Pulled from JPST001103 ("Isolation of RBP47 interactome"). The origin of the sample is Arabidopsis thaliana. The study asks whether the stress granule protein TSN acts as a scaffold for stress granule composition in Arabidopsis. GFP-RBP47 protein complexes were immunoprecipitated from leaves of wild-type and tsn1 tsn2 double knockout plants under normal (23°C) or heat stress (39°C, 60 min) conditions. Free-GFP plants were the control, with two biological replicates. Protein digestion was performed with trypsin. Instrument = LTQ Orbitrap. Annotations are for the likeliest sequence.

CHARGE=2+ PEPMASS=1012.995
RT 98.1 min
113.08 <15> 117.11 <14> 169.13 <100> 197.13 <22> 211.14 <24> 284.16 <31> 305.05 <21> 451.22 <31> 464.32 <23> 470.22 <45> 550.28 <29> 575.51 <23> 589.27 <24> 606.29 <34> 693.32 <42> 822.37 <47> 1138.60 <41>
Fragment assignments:
y5 606.29
y6 +S 693.32
y7 +E 822.37
b4 451.22
b5 +V 550.28
y11-CH4SO 1138.60
internal PVS 284.16
internal PVSGE 470.22
ID: (pyro)-QELPVSGEPLAVESPM(ox)TNK [90%]
Theoretical neutral mass: 2023.9772 Da
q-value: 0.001
Measured neutral mass: 2023.975 Da
Residues whose order the peaks leave open: Q1-P4, S6-V12, P15-K19